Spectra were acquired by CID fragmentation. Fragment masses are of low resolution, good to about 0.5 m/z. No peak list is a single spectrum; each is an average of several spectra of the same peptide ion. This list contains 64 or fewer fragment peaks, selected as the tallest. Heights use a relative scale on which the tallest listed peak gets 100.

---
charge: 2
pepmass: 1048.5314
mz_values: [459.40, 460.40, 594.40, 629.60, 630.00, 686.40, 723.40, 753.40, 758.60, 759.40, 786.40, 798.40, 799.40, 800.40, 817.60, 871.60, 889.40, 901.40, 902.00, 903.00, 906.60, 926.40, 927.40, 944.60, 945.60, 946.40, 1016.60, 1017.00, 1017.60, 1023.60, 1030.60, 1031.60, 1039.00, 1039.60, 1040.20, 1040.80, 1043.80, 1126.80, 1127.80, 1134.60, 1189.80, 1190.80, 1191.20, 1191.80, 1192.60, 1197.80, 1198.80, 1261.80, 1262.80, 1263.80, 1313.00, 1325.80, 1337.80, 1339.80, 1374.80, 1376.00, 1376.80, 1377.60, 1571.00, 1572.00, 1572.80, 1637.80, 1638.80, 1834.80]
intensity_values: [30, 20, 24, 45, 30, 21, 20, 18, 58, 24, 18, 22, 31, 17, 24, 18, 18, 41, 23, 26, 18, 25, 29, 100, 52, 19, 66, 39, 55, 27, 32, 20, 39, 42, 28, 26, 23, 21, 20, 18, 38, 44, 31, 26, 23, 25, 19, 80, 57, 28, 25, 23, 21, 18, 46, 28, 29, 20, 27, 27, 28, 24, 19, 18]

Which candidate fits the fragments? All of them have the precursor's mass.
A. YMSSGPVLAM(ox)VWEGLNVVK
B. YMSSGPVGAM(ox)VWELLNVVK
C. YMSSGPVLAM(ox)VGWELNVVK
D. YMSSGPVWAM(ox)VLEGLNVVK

Pick A, YMSSGPVLAM(ox)VWEGLNVVK.

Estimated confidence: 0.99
Ion assignments:
459.40  y4
629.60  y6
758.60  y7
759.40  y7 isotope
817.60  b8-H2O
906.60  b9
944.60  y8
945.60  y8 isotope
1039.60  p-H2O++
1043.80  y9
1134.60  b11-H2O
1190.80  y10
1261.80  y11
1262.80  y11 isotope
1374.80  y12
1376.00  y12 isotope
1571.00  y14
1572.00  y14 isotope
1637.80  b15
1638.80  b15 isotope